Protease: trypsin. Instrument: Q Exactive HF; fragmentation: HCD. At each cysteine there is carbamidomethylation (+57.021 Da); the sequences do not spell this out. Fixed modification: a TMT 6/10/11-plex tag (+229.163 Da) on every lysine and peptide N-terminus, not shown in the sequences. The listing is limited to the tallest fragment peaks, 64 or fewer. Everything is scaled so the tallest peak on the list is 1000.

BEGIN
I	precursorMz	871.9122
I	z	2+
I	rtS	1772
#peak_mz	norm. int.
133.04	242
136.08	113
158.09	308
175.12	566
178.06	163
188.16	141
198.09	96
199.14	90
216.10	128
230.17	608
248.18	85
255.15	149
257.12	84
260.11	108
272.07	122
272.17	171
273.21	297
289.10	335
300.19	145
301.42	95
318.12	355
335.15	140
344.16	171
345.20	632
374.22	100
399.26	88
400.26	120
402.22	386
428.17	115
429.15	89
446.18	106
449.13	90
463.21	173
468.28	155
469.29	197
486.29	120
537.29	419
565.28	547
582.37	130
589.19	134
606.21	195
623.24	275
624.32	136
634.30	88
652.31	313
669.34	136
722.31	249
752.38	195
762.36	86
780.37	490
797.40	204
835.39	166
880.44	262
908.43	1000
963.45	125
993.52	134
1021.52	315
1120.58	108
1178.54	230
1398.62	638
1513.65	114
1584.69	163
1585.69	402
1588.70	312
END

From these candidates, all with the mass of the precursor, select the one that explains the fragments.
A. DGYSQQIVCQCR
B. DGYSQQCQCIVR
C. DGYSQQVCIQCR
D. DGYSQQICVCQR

Selected: A, DGYSQQIVCQCR.

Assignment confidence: 0.99
Fragment matches:
imm(C(cam)): 133.04
imm(Y): 136.08
y1-NH3: 158.09
y1: 175.12
internal SQ-H2O: 198.09
internal SQ: 216.10
whole tag: 230.17
internal QQ: 257.12
internal VC: 260.11
internal CQ: 289.10
y2-NH3: 318.12
y2: 335.15
internal SQQ: 344.16
b1: 345.20
a2: 374.22
b2: 402.22
y3-NH3: 446.18
internal CQC: 449.13
y3: 463.21
a3: 537.29
b3: 565.28
y4-NH3: 606.21
y4: 623.24
a4: 624.32
b4-H2O: 634.30
b4: 652.31
y5: 722.31
a5: 752.38
b5-H2O: 762.36
b5: 780.37
y6: 835.39
a6: 880.44
b6: 908.43
y7: 963.45
a7: 993.52
b7: 1021.52
b8: 1120.58
y9: 1178.54
y11: 1398.62